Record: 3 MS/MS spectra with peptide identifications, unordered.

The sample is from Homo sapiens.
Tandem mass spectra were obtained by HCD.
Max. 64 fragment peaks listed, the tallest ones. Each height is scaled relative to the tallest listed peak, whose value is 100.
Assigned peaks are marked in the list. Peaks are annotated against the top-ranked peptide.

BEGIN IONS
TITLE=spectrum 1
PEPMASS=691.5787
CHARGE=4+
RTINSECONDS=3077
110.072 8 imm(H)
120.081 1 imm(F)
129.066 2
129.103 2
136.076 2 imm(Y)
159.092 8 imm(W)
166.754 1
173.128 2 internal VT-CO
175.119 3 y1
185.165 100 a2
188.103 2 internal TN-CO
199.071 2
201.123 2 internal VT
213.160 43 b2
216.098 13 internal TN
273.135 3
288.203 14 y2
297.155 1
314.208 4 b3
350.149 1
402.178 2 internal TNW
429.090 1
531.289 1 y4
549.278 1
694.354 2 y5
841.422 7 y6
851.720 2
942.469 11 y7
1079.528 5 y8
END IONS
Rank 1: IVTNWDDM(ox)EKIWHHTFYNELR, probability 0.90
Calculated monoisotopic mass: 2762.2911 Da
Precursor mass error: -2.0 ppm

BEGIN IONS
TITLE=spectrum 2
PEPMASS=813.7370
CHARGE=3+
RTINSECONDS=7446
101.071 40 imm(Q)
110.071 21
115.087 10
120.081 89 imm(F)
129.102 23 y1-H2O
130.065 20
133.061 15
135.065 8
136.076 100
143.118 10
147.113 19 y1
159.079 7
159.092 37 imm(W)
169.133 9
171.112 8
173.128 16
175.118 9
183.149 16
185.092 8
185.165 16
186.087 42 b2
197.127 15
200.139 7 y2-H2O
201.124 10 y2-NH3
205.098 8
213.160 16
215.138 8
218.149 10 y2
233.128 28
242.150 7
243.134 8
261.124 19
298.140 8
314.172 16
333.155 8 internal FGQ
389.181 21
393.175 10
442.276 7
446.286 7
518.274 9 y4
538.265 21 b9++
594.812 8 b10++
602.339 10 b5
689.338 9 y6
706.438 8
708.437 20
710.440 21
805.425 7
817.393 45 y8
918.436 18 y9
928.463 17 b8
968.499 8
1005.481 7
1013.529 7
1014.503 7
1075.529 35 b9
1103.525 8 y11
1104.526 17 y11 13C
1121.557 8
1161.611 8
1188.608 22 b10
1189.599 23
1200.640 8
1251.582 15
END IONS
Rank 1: GQLFRPDNFIFGQTGAGNNWAK at M+1, probability 0.90
Calculated monoisotopic mass: 2437.1927 Da
Protein's organism: Homo sapiens

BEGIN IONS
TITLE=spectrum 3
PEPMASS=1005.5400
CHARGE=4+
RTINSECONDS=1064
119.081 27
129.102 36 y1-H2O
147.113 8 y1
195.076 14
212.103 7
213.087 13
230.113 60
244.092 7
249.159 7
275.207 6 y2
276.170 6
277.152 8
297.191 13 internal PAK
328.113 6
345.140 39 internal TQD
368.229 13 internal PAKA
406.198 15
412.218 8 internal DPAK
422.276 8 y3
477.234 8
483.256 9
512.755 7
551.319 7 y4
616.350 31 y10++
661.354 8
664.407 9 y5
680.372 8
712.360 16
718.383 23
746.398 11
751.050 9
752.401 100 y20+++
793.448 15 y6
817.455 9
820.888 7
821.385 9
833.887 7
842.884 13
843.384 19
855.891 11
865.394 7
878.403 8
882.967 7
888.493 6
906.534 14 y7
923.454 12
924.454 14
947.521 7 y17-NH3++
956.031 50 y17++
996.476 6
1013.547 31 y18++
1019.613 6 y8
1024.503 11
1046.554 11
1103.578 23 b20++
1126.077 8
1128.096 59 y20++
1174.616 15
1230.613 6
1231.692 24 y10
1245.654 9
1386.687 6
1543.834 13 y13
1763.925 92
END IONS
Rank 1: ILENPKNQAPPGLYTKTQDPAKAPNTPDILEIEFKK, probability 0.90
Calculated monoisotopic mass: 4018.1415 Da
Precursor mass error: -2.6 ppm
Protein's organism: Homo sapiens